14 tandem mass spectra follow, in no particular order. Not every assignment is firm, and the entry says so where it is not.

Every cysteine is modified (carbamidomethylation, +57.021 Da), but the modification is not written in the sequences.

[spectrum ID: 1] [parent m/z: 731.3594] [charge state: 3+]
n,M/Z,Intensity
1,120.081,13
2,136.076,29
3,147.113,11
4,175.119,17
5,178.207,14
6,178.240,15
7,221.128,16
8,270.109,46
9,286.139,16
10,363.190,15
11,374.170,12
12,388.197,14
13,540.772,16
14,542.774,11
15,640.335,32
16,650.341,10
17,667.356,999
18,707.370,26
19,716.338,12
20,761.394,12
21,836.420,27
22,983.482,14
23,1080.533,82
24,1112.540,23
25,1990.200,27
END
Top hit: no confident match

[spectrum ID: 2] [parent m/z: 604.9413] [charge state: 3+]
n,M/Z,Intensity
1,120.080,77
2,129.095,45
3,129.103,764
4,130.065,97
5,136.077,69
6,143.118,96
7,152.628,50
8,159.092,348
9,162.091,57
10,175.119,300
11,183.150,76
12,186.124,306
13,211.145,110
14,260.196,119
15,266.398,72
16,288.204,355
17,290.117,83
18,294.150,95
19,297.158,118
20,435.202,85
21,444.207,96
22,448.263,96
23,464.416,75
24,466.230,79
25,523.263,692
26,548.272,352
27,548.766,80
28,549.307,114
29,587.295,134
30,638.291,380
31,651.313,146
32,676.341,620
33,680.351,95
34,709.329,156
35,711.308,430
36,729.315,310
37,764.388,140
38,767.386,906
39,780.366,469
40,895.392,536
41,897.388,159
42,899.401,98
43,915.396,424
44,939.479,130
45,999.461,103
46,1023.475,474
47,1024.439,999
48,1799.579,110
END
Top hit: EAQREDWMSMTGMLK - very strong, 99%
PTMs: none; Intensity explained: 33%; Organism: Trichoplusia ni
Peak labels: y2 = 260.196; y4 = 448.263; y5 = 549.307; y6 = 680.351; y7 = 767.386; b6 = 729.315; b7 = 915.396; y1-18 = 129.103; b6-18 = 711.308; b7-18 = 897.388; internal MTG = 290.117; imm. W = 159.092

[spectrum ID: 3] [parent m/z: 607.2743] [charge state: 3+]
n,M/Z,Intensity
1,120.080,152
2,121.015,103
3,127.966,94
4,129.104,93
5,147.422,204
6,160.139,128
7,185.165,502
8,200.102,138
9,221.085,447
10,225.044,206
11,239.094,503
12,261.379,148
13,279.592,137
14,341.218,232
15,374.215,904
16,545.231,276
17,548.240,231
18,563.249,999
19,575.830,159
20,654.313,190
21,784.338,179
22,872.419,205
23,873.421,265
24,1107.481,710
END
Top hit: unassigned

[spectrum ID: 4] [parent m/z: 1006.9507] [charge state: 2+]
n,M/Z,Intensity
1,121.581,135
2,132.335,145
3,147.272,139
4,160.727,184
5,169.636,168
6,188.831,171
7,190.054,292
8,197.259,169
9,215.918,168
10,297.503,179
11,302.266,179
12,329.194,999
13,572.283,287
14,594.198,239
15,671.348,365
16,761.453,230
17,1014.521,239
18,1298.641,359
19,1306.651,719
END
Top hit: [Acetyl]-M[Oxidation]ASMDIATENQM[Oxidation]EINIK - very weak, 30% or [Acetyl]-MASM[Oxidation]DIATENQM[Oxidation]EINIK - very weak, 20%
Peak labels (first sequence): y11 = 1306.651; b1 = 190.054; b5 = 594.198

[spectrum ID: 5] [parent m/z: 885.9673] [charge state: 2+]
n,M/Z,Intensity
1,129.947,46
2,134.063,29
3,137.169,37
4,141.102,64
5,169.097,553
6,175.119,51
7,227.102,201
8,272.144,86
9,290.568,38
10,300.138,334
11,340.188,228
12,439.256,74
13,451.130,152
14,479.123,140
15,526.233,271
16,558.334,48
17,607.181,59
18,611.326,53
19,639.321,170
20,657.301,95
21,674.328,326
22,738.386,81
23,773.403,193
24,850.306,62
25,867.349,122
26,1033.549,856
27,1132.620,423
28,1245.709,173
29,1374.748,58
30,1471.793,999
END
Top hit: unidentified

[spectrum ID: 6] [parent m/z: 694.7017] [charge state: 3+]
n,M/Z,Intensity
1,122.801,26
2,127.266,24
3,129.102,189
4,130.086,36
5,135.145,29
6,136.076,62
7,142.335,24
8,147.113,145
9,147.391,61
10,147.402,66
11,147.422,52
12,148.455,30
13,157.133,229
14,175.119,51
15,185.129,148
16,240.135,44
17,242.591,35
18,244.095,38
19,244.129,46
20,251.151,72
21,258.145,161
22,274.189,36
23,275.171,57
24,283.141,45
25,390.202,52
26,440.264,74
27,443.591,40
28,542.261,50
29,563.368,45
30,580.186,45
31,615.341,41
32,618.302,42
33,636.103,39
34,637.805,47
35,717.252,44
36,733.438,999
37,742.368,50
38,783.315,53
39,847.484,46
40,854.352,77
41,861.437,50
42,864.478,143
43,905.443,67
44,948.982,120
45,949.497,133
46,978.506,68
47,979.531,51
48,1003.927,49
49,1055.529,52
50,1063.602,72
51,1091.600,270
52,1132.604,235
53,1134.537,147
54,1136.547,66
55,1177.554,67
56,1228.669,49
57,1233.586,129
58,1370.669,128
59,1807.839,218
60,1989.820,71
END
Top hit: not identified

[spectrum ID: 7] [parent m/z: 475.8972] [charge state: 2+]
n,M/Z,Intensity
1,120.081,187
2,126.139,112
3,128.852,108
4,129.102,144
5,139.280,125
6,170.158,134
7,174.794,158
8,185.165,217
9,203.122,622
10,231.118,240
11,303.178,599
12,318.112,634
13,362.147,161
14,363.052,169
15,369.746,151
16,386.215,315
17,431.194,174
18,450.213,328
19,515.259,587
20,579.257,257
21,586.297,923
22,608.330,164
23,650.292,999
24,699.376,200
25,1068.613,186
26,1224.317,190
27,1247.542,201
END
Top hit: unassigned

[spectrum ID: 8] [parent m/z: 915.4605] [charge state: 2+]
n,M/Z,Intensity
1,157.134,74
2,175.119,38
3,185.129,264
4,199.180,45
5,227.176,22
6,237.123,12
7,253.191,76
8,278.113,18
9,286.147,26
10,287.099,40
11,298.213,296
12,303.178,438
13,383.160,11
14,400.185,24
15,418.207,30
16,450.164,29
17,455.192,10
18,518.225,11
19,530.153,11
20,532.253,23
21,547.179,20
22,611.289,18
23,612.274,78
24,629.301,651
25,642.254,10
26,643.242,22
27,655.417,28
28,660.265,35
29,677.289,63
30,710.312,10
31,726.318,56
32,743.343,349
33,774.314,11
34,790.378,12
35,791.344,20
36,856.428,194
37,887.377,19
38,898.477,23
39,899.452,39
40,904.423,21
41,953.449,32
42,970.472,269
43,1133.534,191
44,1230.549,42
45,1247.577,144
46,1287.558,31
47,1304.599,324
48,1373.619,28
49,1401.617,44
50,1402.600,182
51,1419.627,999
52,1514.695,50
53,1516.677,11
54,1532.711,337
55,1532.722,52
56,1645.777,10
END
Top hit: no reliable match

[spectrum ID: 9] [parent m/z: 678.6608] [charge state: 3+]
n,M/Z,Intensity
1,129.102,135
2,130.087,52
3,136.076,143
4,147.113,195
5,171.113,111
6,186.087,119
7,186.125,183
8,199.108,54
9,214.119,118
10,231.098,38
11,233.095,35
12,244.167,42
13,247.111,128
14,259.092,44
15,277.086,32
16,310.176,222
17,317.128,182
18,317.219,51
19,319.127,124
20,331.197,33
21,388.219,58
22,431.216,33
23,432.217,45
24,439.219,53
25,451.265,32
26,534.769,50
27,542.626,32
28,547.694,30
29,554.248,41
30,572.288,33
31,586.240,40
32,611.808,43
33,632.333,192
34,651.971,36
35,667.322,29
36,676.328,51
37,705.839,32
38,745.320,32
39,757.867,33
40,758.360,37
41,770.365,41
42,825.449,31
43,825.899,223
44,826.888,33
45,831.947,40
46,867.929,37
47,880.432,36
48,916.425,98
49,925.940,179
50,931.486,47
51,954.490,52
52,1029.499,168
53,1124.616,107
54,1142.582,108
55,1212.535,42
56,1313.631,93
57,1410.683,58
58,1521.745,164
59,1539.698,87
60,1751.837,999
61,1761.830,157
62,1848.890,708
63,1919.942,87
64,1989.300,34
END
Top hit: not identified

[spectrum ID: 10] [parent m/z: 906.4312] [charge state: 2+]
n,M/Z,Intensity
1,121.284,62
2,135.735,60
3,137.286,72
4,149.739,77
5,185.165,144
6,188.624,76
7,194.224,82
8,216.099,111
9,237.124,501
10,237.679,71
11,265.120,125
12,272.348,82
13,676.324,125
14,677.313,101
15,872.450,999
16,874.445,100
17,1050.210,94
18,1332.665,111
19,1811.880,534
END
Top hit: TYSQSMELPVANNTEK - moderate, 80%
Peak labels: y6 = 676.324; y8 = 872.450; y12 = 1332.665; b2 = 265.120; a2 = 237.124; internal SQ = 216.099

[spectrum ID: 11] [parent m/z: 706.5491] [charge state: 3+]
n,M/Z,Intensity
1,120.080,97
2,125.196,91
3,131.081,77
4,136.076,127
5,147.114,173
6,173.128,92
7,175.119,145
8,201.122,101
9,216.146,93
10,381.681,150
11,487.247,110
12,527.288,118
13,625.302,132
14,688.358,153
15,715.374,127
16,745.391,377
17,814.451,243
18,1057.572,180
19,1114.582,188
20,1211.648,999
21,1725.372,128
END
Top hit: no peptide assigned

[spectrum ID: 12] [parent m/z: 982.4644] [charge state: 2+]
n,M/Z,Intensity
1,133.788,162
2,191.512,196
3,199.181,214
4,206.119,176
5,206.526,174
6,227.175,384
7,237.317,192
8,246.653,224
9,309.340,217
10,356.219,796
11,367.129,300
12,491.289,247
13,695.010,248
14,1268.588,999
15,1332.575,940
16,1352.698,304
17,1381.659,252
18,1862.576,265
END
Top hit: none found

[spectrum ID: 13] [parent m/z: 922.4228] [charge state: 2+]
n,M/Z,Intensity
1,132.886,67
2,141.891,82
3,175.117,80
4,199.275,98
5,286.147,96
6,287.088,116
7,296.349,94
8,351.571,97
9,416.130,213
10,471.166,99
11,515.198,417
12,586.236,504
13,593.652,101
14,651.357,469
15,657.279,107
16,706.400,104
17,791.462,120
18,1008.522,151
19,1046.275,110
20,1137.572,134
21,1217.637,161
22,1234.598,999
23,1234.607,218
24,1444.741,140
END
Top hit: unassigned

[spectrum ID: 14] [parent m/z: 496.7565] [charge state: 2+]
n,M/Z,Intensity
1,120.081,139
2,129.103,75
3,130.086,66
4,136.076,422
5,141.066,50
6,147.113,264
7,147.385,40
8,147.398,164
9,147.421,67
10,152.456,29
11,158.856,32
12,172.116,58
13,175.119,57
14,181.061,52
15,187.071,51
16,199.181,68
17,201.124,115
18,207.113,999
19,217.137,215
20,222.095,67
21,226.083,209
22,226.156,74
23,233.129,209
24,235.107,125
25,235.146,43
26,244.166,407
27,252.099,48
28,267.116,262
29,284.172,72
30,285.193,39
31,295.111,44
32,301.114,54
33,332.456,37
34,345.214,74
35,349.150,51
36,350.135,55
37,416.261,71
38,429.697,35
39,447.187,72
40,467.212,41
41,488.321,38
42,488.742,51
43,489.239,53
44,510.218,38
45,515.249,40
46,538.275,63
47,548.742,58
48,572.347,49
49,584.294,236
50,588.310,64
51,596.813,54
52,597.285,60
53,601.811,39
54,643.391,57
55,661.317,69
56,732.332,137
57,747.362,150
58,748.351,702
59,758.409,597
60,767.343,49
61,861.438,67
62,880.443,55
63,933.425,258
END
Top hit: SFDANLTPK - strong, 85%
PTMs: none; Intensity explained: 37%; Organism: Trichoplusia ni
Peak labels: y1 = 147.113; y2 = 244.166; y3 = 345.214; y5 = 572.347; y7 = 758.409; b2 = 235.107; b3 = 350.135; y1-18 = 129.103; y1-17 = 130.086; y2-18 = 226.156; a2 = 207.113; internal DAN = 301.114; imm. F = 120.081

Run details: Species in the dataset: Spodoptera frugiperda and Trichoplusia ni. Protease used: trypsin. Note that fragments of known charge are reported as if singly charged.